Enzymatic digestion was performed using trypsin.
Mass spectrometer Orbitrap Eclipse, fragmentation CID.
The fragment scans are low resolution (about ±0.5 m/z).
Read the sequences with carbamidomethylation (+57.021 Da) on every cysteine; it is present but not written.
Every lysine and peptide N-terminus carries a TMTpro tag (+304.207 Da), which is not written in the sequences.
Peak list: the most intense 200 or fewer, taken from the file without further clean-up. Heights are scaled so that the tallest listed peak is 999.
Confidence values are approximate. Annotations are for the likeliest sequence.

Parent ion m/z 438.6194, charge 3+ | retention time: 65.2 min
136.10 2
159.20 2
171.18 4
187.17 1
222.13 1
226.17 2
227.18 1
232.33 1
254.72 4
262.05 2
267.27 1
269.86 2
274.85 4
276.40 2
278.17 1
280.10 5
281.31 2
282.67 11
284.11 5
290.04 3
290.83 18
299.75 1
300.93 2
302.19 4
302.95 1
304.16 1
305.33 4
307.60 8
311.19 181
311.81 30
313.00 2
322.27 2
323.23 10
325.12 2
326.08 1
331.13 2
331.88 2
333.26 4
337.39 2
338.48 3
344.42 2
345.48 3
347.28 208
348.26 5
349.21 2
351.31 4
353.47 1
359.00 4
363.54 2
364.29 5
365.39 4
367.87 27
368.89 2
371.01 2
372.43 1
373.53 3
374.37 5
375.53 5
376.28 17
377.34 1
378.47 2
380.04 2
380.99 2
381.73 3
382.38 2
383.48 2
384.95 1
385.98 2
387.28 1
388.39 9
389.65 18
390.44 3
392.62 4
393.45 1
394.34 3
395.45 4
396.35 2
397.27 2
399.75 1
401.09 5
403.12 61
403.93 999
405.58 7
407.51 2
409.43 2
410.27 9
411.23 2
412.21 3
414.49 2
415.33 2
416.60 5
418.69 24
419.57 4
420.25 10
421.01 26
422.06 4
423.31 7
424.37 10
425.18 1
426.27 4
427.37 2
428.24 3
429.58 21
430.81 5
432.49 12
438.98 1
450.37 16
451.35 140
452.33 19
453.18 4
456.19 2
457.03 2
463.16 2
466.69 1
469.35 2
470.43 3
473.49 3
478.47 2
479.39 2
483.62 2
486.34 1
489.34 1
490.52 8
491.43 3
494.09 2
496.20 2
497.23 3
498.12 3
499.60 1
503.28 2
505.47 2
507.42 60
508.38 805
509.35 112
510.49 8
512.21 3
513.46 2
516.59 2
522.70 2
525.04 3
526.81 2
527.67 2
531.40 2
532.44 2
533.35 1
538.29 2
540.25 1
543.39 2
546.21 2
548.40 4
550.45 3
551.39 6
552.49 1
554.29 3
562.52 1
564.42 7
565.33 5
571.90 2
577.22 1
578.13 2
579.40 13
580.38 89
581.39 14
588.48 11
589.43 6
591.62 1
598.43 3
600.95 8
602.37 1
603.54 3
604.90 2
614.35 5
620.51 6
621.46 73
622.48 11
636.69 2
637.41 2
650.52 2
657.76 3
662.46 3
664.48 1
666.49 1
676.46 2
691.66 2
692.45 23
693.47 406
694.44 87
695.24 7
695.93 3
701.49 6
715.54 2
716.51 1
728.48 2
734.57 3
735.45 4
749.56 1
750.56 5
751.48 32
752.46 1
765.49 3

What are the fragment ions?
311.19 y3²⁺; 347.28 b4²⁺; 367.87 y4²⁺; 451.35 y1; 452.33 y1 isotope; 580.38 b3; 581.39 b3 isotope; 621.46 y3; 622.48 y3 isotope; 693.47 b4; 694.44 b4 isotope

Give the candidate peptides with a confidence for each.
* GFALGIK (prob. 95%)

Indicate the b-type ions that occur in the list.
b3 and b4.

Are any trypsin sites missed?
No missed sites.

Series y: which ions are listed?
y1, y3 and y4.

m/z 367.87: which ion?
m/z 367.87: y4²⁺, the last 4 residues (LGIK), charge 2+.